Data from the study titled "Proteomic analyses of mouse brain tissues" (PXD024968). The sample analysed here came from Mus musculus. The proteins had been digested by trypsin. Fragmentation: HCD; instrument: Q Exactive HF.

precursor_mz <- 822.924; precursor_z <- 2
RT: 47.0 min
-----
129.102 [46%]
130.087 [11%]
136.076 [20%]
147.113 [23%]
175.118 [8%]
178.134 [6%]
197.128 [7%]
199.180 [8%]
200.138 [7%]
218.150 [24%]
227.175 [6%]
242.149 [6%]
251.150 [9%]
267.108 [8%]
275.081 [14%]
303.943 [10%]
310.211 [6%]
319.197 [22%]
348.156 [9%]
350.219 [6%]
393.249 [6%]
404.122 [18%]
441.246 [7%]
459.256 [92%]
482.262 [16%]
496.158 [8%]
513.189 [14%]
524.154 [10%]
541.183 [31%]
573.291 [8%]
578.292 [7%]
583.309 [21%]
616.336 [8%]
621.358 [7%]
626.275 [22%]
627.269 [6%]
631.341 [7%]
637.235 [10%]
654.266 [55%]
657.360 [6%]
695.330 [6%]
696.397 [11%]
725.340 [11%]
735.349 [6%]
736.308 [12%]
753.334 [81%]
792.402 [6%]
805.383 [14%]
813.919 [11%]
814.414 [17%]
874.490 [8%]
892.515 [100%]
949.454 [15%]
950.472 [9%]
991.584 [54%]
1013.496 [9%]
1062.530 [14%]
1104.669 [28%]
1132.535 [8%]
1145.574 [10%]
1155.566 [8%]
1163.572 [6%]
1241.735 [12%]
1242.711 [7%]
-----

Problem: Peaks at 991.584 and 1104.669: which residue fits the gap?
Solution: With a residue mass of 113.084, leucine or isoleucine (L/I) matches the gap of 113.085.

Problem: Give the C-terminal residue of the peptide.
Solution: K, lysine.

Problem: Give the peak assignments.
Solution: 892.515 y8+, 753.334 b6+, 654.266 b5+, 991.584 y9+, 129.102 y1-H2O+, 541.183 b4+, 1104.669 y10+, 218.150 y2+, 147.113 y1+, 626.275 a5+, 319.197 y3+, 583.309 y5+, 136.076 imm. Y, 404.122 b3+, 814.414 precursor-NH3++, 482.262 y4+, 949.454 b8+, 275.081 b2+, 1062.530 b9+, 513.189 a4+, 736.308 b6-NH3+, 1241.735 y11+, 813.919 precursor-H2O++, 130.087 y1-NH3+, 725.340 a6+, 696.397 y6+, 1145.574 b10-H2O+, 637.235 b5-NH3+, 524.154 b4-NH3+, 251.150 HL internal, 267.108 EH internal, 573.291 b10-H2O++, 200.138 y2-H2O+, 621.358 y11++, 197.128 VP internal, 310.211 LVP internal, 350.219 HLV internal

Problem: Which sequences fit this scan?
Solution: C(cam)NEHLVPVLTYTAK
Match confidence: high, 99%

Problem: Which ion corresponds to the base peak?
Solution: m/z 892.515 is assigned as y8+, that is, the last 8 residues (PVLTYTAK), charge 1+.

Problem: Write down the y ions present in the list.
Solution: y1, y2, y3, y4, y5, y6, y8, y9, y10 and y11.